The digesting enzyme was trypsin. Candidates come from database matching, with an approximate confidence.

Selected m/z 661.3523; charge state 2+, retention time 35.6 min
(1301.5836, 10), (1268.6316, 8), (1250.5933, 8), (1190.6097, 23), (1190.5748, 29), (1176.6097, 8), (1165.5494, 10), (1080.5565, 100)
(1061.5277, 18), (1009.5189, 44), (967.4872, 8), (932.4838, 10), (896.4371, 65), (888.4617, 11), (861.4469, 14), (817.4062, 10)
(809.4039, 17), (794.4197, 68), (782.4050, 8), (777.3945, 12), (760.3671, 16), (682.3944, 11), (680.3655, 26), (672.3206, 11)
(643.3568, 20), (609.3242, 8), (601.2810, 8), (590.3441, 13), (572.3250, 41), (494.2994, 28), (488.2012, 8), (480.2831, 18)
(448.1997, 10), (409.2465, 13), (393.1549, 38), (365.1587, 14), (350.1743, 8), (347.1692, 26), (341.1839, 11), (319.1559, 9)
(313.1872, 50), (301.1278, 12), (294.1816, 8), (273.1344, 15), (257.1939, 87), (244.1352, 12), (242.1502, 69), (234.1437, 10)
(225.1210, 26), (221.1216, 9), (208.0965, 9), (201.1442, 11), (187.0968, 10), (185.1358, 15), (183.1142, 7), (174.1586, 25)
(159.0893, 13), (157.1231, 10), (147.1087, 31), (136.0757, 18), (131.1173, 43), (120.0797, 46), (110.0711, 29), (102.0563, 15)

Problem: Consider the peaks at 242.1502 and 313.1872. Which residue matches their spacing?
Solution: They sit 71.0370 apart, and that matches alanine (A) (residue mass 71.0371).

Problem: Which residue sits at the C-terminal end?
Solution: K, lysine.

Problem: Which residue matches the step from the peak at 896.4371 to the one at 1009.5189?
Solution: The gap amounts to 113.0818; the matching residue is leucine or isoleucine (L/I) at residue mass 113.0841.

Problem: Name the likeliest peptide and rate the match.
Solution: {"IQALSEAEAYVK": "very high, 99%"}

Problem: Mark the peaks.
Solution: y3 +YVK (409.2465) | y4 +A (480.2831) | y5 +E (609.3242) | y6 +A (680.3655) | y7 +E (809.4039) | y8 +S (896.4371) | y9 +L (1009.5189) | y10 +A (1080.5565) | b2 +IQ (242.1502) | b3 +A (313.1872) | y11-H2O (1190.6097) | b2-NH3 (225.1210) | Imm-E (102.0563) | Imm-Y (136.0757)

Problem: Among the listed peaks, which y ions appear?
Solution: y3, y4, y5, y6, y7, y8, y9 and y10.

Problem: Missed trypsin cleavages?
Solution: There are none.

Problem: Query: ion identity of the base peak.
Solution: m/z 1080.5565: y10, the last 10 residues (ALSEAEAYVK), charge 1+.

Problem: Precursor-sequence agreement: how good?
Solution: m/z calculated: 661.3535. Resulting error: -1.9 ppm.